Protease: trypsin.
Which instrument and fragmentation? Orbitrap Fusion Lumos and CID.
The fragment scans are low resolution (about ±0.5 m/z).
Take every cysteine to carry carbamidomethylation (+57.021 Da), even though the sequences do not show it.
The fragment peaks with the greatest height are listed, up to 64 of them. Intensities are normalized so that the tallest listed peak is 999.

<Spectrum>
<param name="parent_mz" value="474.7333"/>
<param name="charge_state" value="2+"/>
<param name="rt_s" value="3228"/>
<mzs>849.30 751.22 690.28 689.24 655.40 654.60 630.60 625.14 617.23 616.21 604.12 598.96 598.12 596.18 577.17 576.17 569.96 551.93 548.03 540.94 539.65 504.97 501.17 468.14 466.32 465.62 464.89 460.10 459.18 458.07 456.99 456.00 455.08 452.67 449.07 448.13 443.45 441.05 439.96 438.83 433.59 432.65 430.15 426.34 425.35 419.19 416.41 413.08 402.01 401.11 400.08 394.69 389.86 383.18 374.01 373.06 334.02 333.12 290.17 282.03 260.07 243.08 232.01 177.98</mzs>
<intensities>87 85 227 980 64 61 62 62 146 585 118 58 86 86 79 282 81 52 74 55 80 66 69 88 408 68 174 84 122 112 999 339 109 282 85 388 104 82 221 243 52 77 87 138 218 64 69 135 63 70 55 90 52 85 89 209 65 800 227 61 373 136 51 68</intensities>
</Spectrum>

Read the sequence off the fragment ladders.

The 2+ precursor at m/z 474.7333 corresponds to a neutral mass of 947.452 Da.

Stepping through the y ions from the C-terminus, beginning from water plus a proton (19.018):
y2 333.12: +314.10 = a gap that may be K/Q + W (this step gives no order)
y3 448.13: +115.01 = D
y4 576.17: +128.04 = K/Q
y5 689.24: +113.07 = L/I
y6 849.30: +160.06 = C(+57.02)
Going from the last y ion to the whole peptide (MH+): 99.16 = V

The b-ion series, read from the N-terminus, with a start of 1.007 (one proton):
b2 260.07: +259.06 = a gap that may be C(+57.02) + V, or K/Q + M (this step gives no order)
b3 373.06: +112.99 = L/I
b4 501.17: +128.11 = K/Q
b5 616.21: +115.04 = D
Subtracting water and the last b ion from MH+: 314.24 = a gap that may be K/Q + W (this step gives no order)

These singly charged ions give only part of the sequence: VCL(K/Q)D[314.10]. L = Leu or Ile.

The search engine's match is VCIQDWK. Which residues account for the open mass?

314.10 = WK (calculated 314.174)
Its calculated mass is 947.453 Da, and the precursor gives 947.452.

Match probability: 0.98
Fragment ions:
232.01	a2
260.07	b2
333.12	y2
373.06	b3
425.35	y6²⁺
430.15	y3-H2O
448.13	y3
449.07	y3+i
465.62	precursor-H2O²⁺
501.17	b4
576.17	y4
577.17	y4+i
598.12	b5-H2O
616.21	b5
617.23	b5+i
689.24	y5
690.28	y5+i
849.30	y6